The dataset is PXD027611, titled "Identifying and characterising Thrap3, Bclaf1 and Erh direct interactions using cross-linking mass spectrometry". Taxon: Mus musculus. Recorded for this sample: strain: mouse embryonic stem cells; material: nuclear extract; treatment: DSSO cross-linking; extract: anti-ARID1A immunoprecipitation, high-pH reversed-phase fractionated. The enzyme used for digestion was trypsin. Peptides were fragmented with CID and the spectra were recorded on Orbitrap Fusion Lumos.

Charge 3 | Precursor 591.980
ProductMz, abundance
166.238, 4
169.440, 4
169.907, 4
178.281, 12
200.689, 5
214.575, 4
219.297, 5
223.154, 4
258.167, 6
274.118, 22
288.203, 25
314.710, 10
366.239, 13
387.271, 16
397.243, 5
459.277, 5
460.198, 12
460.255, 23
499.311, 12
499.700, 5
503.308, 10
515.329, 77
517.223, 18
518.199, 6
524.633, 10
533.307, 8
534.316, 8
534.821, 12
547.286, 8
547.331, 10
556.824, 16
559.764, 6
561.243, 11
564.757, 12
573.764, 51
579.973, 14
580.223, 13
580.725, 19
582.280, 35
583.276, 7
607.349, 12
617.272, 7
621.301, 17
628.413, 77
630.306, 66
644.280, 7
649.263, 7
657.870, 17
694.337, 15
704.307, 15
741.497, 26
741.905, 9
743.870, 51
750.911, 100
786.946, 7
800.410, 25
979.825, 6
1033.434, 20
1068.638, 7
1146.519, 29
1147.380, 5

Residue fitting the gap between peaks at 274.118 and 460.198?
Spacing 186.080 -> tryptophan (W), residue mass 186.079.

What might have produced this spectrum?
SWWTTDQQLIQVIR
Probability correct: 0.99

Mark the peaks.
750.911 is y12(2+), 628.413 is y5, 515.329 is y4, 1146.519 is b9, 741.497 is y6, 288.203 is y2, 274.118 is b2, 1033.434 is b8, 657.870 is y11(2+), 387.271 is y3, 556.824 is y9(2+), 460.198 is b3, 499.311 is y8(2+), 607.349 is y10(2+), 561.243 is b4, 314.710 is y5(2+), 741.905 is y12-H2O(2+), 644.280 is b5-H2O, 258.167 is y4(2+)